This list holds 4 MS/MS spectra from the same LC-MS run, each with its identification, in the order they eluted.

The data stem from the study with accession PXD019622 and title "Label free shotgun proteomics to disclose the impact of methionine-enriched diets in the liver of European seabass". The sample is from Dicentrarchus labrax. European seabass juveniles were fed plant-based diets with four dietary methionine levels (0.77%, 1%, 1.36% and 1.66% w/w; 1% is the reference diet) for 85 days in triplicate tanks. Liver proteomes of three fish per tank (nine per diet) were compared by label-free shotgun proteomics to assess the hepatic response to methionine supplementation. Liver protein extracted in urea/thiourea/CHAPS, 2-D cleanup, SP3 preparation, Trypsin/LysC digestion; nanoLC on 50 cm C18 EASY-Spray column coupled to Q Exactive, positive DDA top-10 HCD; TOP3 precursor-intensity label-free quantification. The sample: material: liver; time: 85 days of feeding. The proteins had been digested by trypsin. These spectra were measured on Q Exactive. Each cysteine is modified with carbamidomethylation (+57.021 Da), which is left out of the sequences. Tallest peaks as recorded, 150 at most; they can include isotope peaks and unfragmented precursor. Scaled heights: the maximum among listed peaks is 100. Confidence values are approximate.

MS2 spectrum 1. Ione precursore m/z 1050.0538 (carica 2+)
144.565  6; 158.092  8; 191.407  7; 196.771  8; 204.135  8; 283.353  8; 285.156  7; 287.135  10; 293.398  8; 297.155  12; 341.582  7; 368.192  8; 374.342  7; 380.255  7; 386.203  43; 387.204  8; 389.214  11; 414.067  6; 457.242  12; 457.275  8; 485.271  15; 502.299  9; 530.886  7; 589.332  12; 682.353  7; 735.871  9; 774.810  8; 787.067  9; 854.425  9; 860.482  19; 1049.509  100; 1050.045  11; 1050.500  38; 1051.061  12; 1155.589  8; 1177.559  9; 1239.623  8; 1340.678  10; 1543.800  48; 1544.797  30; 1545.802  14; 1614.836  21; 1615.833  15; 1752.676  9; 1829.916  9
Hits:
1) VTNAVAPEKDVDGLTSINAGK: 90%
Monoisotopic mass: 2098.0906 Da; Intensity explained: 48%; Order taken from the database: V1-A4, P7-D12, G13-T15, N18-A19, G20-K21
Peak assignments: {"204.135": "y2+", "285.156": "int NAV", "287.135": "int TNA", "297.155": "b3-H2O+", "368.192": "b4-H2O+", "386.203": "b4+", "387.204": "b4+ M+1", "389.214": "y4+", "457.275": "a5+", "485.271": "b5+", "502.299": "y5+", "589.332": "y6+", "860.482": "y9+", "1239.623": "b12+", "1543.800": "y15+", "1544.797": "y15+ M+1", "1545.802": "y15+ M+2", "1614.836": "y16+", "1615.833": "y16+ M+1"}

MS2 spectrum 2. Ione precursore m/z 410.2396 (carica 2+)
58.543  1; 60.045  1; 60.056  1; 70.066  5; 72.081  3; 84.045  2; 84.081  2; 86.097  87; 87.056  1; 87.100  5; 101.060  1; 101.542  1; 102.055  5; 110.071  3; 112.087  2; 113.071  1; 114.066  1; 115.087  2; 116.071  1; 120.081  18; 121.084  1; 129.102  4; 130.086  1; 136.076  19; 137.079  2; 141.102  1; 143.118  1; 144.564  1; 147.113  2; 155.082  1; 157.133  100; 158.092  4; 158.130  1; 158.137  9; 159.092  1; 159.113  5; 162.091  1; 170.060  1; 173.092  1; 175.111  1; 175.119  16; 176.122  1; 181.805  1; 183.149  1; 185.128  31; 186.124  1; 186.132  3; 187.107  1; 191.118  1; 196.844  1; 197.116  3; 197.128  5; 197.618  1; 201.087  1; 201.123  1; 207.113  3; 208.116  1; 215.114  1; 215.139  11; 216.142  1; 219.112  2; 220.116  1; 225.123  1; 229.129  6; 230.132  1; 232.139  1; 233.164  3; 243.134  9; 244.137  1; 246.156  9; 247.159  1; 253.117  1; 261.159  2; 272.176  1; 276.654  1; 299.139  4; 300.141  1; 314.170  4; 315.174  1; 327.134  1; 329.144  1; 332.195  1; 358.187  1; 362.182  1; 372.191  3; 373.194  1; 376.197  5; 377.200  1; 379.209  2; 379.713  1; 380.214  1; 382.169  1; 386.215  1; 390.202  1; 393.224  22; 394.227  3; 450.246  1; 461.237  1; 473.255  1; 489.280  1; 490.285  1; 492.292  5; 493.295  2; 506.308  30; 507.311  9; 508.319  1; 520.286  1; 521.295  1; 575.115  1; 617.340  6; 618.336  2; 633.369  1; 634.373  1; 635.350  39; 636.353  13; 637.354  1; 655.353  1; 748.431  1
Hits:
1) ALELFAR: 99%
Monoisotopic mass: 818.4650 Da; Intensity explained: 81%; Organism: Dicentrarchus labrax; Order taken from the database: none
Peak assignments: {"84.045": "Imm-E-H2O", "86.097": "Imm-L/I", "87.100": "Imm-L/I M+1", "102.055": "Imm-E", "112.087": "Imm-R-NH3", "120.081": "Imm-F", "121.084": "Imm-F M+1", "157.133": "a2+", "158.092": "y1-NH3+", "158.137": "a2+ M+1", "175.119": "y1+", "176.122": "y1+ M+1", "185.128": "b2+", "186.132": "b2+ M+1", "191.118": "int FA-CO", "215.139": "int LE-CO", "216.142": "int LE-CO M+1", "219.112": "int FA", "220.116": "int FA M+1", "225.123": "int LE-H2O", "229.129": "y2-NH3+", "230.132": "y2-NH3+ M+1", "233.164": "int LF-CO", "243.134": "int LE", "244.137": "int LE M+1", "246.156": "y2+", "247.159": "y2+ M+1", "261.159": "int LF", "314.170": "b3+", "315.174": "b3+ M+1", "332.195": "int LFA", "372.191": "int ELF-H2O", "373.194": "int ELF-H2O M+1", "376.197": "y3-NH3+", "377.200": "y3-NH3+ M+1", "390.202": "int ELF", "393.224": "y3+", "394.227": "y3+ M+1", "461.237": "int ELFA", "489.280": "y4-NH3+", "506.308": "y4+", "507.311": "y4+ M+1", "508.319": "y4+ M+2", "617.340": "y5-H2O+", "635.350": "y5+", "636.353": "y5+ M+1", "637.354": "y5+ M+2", "748.431": "y6+"}

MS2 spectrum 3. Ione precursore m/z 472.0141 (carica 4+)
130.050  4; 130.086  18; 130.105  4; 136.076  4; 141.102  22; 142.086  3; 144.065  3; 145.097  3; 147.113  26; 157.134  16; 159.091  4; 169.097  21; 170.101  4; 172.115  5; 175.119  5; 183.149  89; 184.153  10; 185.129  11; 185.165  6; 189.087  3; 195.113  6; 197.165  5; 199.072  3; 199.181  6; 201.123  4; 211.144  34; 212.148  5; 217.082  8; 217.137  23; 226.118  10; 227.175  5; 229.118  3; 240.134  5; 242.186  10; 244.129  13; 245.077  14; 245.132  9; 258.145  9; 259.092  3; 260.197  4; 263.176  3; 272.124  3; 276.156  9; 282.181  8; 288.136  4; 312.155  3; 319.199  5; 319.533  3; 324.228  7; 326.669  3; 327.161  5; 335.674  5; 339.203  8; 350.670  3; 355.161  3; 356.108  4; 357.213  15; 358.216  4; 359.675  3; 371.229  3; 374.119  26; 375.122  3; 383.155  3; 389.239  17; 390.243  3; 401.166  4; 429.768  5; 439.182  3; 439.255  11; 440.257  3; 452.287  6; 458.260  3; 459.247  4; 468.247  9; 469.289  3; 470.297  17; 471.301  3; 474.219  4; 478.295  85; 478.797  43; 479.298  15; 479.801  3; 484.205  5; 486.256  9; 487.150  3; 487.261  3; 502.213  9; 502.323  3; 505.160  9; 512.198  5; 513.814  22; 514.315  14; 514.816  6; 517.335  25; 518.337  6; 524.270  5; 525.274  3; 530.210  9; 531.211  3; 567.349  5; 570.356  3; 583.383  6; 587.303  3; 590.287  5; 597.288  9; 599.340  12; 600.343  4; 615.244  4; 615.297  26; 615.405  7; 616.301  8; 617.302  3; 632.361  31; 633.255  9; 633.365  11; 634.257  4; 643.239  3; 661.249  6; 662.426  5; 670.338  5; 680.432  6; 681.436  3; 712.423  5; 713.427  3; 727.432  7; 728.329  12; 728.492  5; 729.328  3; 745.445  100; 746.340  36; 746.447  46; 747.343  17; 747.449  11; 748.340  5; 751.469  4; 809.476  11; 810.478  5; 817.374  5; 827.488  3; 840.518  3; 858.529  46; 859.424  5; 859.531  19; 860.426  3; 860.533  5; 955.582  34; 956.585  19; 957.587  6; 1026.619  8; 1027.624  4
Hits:
1) LKDEEMIAPILDKLEK: 99%
Monoisotopic mass: 1884.0278 Da; Intensity explained: 82%; Order taken from the database: L1-K2
Peak assignments: {"130.086": "y1-NH3+", "141.102": "int AP-CO", "147.113": "y1+", "157.134": "int IA-CO", "169.097": "int AP", "170.101": "int AP M+1", "183.149": "int PI-CO", "184.153": "int PI-CO M+1", "185.129": "int IA", "199.181": "int IL-CO", "201.123": "int LD-CO", "211.144": "int PI", "212.148": "int PI M+1", "217.082": "int DE-CO", "217.137": "int MI-CO", "227.175": "int IL", "229.118": "int LD", "242.186": "b2+", "244.129": "int KD", "245.077": "int DE", "245.132": "int MI", "258.145": "y2-H2O+", "259.092": "int EE", "276.156": "y2+", "282.181": "int IAP", "319.199": "y8+++", "319.533": "y8+++ M+1", "324.228": "int PIL", "339.203": "b3-H2O+", "356.108": "int DEE-H2O", "357.213": "b3+", "358.216": "b3+ M+1", "371.229": "y3-H2O+", "374.119": "int DEE", "375.122": "int DEE M+1", "389.239": "y3+", "390.243": "y3+ M+1", "429.768": "y7++", "439.255": "int PILD", "440.257": "int PILD M+1", "458.260": "a4+", "468.247": "b4-H2O+", "469.289": "y8-H2O++", "470.297": "int ILDK", "471.301": "int ILDK M+1", "478.295": "y8++", "478.797": "y8++ M+1", "479.298": "y8++ M+2", "479.801": "y8++ M+3", "486.256": "b4+", "487.261": "b4+ M+1", "502.213": "int KDEE", "505.160": "int DEEM", "513.814": "y9++", "514.315": "y9++ M+1", "514.816": "y9++ M+2", "517.335": "y4+", "518.337": "y4+ M+1", "567.349": "int PILDK", "570.356": "y10++", "587.303": "a5+", "597.288": "b5-H2O+", "615.297": "b5+", "616.301": "b5+ M+1", "617.302": "b5+ M+2", "632.361": "y5+", "633.365": "y5+ M+1", "680.432": "int PILDKL", "681.436": "int PILDKL M+1", "727.432": "y6-H2O+", "728.329": "b6-H2O+", "729.328": "b6-H2O+ M+1", "745.445": "y6+", "746.340": "b6+", "746.447": "y6+ M+1", "747.343": "b6+ M+1", "747.449": "y6+ M+2", "748.340": "b6+ M+2", "840.518": "y7-H2O+", "858.529": "y7+", "859.424": "b7+", "859.531": "y7+ M+1", "860.426": "b7+ M+1", "860.533": "y7+ M+2", "955.582": "y8+", "956.585": "y8+ M+1", "957.587": "y8+ M+2", "1026.619": "y9+", "1027.624": "y9+ M+1"}

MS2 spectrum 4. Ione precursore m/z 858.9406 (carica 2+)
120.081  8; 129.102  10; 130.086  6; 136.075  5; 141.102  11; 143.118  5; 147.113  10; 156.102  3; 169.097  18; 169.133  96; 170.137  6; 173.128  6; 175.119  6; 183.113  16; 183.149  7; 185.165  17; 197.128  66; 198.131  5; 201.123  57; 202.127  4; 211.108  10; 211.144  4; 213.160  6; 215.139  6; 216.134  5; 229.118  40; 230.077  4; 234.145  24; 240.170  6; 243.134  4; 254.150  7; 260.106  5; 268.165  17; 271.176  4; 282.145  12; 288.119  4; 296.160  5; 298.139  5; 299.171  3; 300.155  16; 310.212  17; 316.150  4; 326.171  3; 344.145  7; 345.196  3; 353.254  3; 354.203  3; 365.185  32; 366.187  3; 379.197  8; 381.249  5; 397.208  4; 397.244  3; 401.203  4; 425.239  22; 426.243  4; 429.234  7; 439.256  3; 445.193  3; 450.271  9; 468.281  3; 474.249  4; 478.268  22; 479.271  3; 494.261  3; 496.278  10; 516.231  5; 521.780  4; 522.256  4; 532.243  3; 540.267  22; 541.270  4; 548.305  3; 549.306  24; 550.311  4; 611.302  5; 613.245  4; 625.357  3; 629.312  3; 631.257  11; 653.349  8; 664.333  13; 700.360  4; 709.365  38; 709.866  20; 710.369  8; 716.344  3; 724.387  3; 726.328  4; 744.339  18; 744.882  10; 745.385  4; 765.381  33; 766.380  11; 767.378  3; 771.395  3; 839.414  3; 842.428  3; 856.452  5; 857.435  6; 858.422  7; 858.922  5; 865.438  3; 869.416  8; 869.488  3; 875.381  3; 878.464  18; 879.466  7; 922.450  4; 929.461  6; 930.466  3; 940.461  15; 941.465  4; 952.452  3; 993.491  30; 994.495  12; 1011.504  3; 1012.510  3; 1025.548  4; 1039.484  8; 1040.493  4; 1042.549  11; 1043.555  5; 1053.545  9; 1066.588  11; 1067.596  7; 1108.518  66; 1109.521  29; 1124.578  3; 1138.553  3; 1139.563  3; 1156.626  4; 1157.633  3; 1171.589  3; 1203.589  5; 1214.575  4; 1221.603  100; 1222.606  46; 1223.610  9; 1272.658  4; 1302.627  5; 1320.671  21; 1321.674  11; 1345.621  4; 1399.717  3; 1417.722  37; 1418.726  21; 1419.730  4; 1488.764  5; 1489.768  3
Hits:
1) EVAPVLDDITDAIMSK: 99%
Monoisotopic mass: 1715.8652 Da; Intensity explained: 77%; Organism: Dicentrarchus labrax; Order taken from the database: E1-V2
Peak assignments: {"129.102": "y1-H2O+", "130.086": "y1-NH3+", "141.102": "int AP-CO", "147.113": "y1+", "169.097": "int AP", "169.133": "int PV-CO", "170.137": "int PV-CO M+1", "185.165": "int VL-CO", "197.128": "int PV", "198.131": "int PV M+1", "201.123": "a2+", "202.127": "a2+ M+1", "211.108": "b2-H2O+", "213.160": "int VL", "215.139": "int IT", "216.134": "y2-H2O+", "229.118": "b2+", "234.145": "y2+", "268.165": "int VAP", "282.145": "b3-H2O+", "288.119": "int TDA", "300.155": "b3+", "310.212": "int PVL", "344.145": "int LDD", "365.185": "y3+", "366.187": "y3+ M+1", "379.197": "b4-H2O+", "381.249": "int APVL", "397.208": "b4+", "401.203": "int ITDA", "425.239": "int PVLD", "426.243": "int PVLD M+1", "445.193": "int DDIT", "468.281": "a5+", "478.268": "y4+", "479.271": "y4+ M+1", "496.278": "b5+", "540.267": "int PVLDD", "541.270": "int PVLDD M+1", "549.306": "y5+", "550.311": "y5+ M+1", "611.302": "y11++", "653.349": "int PVLDDI", "664.333": "y6+", "700.360": "y13-H2O++", "709.365": "y13++", "709.866": "y13++ M+1", "710.369": "y13++ M+2", "724.387": "b7+", "744.882": "y14++", "745.385": "y14++ M+1", "765.381": "y7+", "766.380": "y7+ M+1", "767.378": "y7+ M+2", "839.414": "b8+", "878.464": "y8+", "879.466": "y8+ M+1", "993.491": "y9+", "994.495": "y9+ M+1", "1025.548": "a10+", "1053.545": "b10+", "1108.518": "y10+", "1109.521": "y10+ M+1", "1203.589": "y11-H2O+", "1221.603": "y11+", "1222.606": "y11+ M+1", "1223.610": "y11+ M+2", "1320.671": "y12+", "1321.674": "y12+ M+1", "1399.717": "y13-H2O+", "1417.722": "y13+", "1418.726": "y13+ M+1", "1419.730": "y13+ M+2", "1488.764": "y14+", "1489.768": "y14+ M+1"}